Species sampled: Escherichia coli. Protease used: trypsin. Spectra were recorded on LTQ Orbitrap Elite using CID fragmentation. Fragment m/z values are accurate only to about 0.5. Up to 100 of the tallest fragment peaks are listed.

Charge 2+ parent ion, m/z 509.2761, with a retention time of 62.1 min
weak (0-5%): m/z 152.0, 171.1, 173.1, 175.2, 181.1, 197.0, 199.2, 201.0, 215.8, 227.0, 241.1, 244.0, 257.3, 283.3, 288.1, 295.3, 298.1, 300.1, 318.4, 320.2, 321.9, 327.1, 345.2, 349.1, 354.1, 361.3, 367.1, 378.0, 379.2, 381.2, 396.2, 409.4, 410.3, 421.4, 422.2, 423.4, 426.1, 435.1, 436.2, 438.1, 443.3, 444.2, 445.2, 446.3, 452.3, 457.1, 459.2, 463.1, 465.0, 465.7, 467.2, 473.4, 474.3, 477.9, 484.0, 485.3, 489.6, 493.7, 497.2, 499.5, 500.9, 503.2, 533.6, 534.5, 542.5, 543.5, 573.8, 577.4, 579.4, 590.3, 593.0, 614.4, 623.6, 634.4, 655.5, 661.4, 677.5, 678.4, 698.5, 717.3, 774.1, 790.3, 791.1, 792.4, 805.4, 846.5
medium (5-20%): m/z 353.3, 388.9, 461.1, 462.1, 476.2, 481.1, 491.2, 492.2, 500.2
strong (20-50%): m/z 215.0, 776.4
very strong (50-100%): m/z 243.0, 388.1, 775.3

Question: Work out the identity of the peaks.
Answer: a2 (215.0) | b2 (243.0) | y2 (288.1) | y7++ (388.1) | y4 (476.2) | precursor-H2O++ (500.2) | y7 (775.3) | y7 isotope (776.4)

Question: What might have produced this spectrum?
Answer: LEPTTGMLR (prob. 0.99)

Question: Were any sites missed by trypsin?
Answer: No site was missed.

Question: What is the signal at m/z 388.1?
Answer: It is y7++ at m/z 388.1: the last 7 residues (PTTGMLR), charge 2+.

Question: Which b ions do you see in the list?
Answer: b2.